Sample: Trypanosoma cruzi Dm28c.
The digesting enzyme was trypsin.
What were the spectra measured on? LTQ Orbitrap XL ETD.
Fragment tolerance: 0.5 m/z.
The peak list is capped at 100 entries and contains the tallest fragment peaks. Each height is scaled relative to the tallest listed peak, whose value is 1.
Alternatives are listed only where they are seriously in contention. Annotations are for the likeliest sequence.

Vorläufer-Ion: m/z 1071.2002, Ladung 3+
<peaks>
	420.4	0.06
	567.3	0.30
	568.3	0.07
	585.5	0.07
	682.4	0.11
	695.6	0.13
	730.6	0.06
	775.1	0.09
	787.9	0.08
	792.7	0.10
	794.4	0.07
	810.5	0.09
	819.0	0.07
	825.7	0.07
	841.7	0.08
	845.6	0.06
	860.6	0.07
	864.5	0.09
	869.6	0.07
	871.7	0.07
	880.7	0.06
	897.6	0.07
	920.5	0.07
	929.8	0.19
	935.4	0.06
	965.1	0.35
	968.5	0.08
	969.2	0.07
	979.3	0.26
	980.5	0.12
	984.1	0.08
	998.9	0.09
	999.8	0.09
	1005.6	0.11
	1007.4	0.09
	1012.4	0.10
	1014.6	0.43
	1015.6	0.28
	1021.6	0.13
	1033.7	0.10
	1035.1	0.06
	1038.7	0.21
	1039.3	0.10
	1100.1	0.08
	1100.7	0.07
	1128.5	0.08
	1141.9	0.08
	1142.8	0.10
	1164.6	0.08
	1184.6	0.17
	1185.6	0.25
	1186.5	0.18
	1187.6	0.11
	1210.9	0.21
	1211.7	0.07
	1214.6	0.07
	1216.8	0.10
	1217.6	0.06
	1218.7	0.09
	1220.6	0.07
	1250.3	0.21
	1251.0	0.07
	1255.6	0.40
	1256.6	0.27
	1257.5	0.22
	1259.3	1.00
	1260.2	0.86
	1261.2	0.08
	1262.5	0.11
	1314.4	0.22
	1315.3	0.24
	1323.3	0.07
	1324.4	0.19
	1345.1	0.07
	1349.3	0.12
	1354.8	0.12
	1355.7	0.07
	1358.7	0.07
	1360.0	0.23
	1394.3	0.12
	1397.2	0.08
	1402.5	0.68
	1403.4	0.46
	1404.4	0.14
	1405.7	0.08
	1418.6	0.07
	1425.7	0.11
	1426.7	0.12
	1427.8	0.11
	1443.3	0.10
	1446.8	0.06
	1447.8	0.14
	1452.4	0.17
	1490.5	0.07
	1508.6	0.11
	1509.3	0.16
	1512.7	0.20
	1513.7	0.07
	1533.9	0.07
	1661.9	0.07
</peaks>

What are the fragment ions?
[(420.4, "y(3)+"), (682.4, "y(5)+"), (810.5, "y(6)+"), (1184.6, "y(10)+"), (1255.6, "y(11)+"), (1354.8, "y(12)+"), (1425.7, "y(13)+"), (1512.7, "y(14)+"), (825.7, "y(15)++"), (998.9, "y(19)++"), (1210.9, "y(23)++"), (1259.3, "y(24)++"), (1358.7, "y(26)++"), (1402.5, "y(27)++"), (1508.6, "y(29)++"), (695.6, "b(7)+"), (1216.8, "b(12)+"), (979.3, "b(20)++"), (1100.1, "b(23)++"), (1128.5, "b(24)++"), (1100.7, "b(11)-NH3+"), (920.5, "b(19)-H2O++"), (1005.6, "b(21)-H2O++"), (567.3, "y(4)+ or b(6)+"), (929.8, "b(19)++ or b(9)+"), (1014.6, "y(8)+ or b(21)++"), (1314.4, "b(27)-H2O++ or y(25)-H2O++"), (1256.6, "y(11)+ M+1"), (1355.7, "y(12)+ M+1"), (1426.7, "y(13)+ M+1"), (1513.7, "y(14)+ M+1")]

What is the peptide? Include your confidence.
1. VPIVSAQPHMGVGMGTHSAVALGGFQDFC[Carbamidomethyl]LK, 99%

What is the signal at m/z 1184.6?
m/z 1184.6 is y(10)+: the last 10 residues (LGGFQDFCLK), charge 1+.

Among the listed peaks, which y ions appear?
y3, y5, y6, y10, y11, y12, y13, y14, y15, y19, y23, y24, y26, y27 and y29.

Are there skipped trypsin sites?
None present.